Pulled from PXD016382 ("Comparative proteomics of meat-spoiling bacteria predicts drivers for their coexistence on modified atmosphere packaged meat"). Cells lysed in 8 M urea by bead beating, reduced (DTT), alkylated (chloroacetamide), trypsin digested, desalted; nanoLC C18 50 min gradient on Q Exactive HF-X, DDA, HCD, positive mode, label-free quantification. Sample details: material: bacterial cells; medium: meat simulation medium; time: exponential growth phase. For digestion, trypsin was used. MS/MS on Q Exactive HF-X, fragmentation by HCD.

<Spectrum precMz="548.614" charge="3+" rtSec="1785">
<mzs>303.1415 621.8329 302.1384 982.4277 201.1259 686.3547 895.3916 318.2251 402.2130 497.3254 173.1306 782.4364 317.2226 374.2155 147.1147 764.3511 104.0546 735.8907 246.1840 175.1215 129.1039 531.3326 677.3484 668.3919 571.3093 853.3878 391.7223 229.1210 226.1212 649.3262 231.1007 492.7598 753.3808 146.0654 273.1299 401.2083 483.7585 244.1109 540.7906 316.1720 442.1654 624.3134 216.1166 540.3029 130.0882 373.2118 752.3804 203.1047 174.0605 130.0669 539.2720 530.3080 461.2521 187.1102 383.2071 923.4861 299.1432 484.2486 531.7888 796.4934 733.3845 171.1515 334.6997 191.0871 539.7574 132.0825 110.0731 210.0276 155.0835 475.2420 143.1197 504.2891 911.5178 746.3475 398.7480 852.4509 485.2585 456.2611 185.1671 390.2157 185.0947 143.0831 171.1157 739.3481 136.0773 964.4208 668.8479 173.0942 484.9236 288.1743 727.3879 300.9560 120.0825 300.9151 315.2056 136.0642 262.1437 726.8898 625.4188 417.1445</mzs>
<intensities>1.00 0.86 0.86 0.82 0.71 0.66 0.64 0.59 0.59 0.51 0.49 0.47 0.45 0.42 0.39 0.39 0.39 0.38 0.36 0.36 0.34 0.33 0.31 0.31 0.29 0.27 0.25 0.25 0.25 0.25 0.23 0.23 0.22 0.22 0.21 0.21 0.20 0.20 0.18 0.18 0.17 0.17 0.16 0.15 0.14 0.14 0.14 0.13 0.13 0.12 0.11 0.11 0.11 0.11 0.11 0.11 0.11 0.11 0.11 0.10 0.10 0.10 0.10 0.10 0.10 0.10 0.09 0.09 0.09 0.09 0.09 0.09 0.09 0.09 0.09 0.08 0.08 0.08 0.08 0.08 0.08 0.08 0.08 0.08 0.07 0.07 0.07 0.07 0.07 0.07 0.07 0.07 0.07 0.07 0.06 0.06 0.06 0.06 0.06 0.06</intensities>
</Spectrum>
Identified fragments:
M immonium: 104.0546
a1: 146.0654
b1: 174.0605
y1: 175.1215
b2: 273.1299
y7++: 398.7480
y8++: 456.2611
y4: 497.3254
y10++: 571.3093
y11++: 621.8329
y5: 625.4188
y12-H2O++: 677.3484
y12++: 686.3547
y13-H2O++: 726.8898
y13-H2O++ iso1: 727.3879
y13++: 735.8907
y7: 796.4934
y8: 911.5178
Peptide candidates:
- [Acetyl]-MVETTEDGNKPPKR, 0.99
Cleavages seen: 9 of 13; Species: Leuconostoc gelidum; Residues the ladder does not order: T5-E6, G8-N9, P11-K13
Further peaks fit a co-eluting peptide: ATAVQYAGTGR [z=2] - b2 173.0942, y4 390.2157, y5 461.2521, y6 624.3134, y7 752.3804